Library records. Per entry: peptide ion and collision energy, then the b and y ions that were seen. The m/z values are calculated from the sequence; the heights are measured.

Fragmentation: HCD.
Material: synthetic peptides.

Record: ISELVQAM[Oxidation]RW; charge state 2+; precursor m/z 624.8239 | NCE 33
201.1234	300	b2
205.0972	30	y1
330.1660	879	b3
354.1683	20	y5++
361.1983	130	y2
403.7025	40	y6++
443.2500	210	b4
460.2446	20	y7++
508.2337	170	y3
542.3184	30	b5
579.2708	490	y4
707.3293	999	y5
806.3978	689	y6
919.4818	300	y7
1044.5507	20	b9
1048.5244	200	y8
1135.5564	310	y9

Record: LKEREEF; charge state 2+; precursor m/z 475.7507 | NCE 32
166.0863	120	y1
242.1863	40	b2
393.2112	90	b6++
419.2087	410	y6++
580.2725	100	y4
656.3726	30	b5
709.3151	999	y5
785.4152	90	b6
837.4101	450	y6

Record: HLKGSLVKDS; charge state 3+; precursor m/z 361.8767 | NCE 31
106.0499	519	y1
218.6370	310	b4++
221.0768	230	y2
251.1503	999	b2
262.1530	120	b5++
281.1658	60	y5++
318.6950	100	b6++
349.1718	909	y3
368.2292	140	b7++
379.2452	90	b3
417.2400	120	y8++
432.2767	130	b8++
436.2667	90	b4
448.2402	769	y4
473.7820	50	y9++
489.7902	90	b9++
523.2987	110	b5
561.3243	130	y5
636.3828	200	b6
705.3777	120	y7
735.4512	180	b7

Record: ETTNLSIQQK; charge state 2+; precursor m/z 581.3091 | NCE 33
147.1128	160	y1
231.0975	110	b2
275.1714	220	y2
403.2299	250	y3
446.1881	30	b4
466.2640	20	y8++
516.3140	340	y4
559.2722	30	b5
603.3461	999	y5
716.4301	440	y6
830.4730	310	y7
931.5208	330	y8
1032.5684	30	y9

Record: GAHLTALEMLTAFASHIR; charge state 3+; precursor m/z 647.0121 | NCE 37
129.0659	40	b2
175.1190	350	y1
266.1248	480	b3
288.2030	170	y2
365.7034	60	y6++
379.2088	230	b4
425.2619	60	y3
480.2565	190	b5
512.2939	440	y4
551.2936	320	b6
583.3311	659	y5
664.3777	310	b7
730.3995	999	y6
793.4203	999	b8
801.4366	819	y7
902.4843	919	y8
924.4608	509	b9
1015.5684	250	y9
1146.6088	80	y10

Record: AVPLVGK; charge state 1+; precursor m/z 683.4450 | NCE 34
147.1128	40	y1
171.1128	20	b2
204.1343	130	y2
268.1656	120	b3
303.2027	380	y3
381.2496	240	b4
416.2867	50	y4
480.3181	80	b5
513.3395	999	y5
537.3395	20	b6

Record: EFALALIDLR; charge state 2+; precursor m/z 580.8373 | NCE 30
175.1190	70	y1
277.1183	240	b2
288.2030	420	y2
348.1554	280	b3
403.2299	160	y3
461.2395	50	b4
516.3140	370	y4
532.2766	40	b5
629.3981	649	y5
645.3607	10	b6
700.4352	999	y6
813.5193	370	y7
884.5564	509	y8
1031.6248	10	y9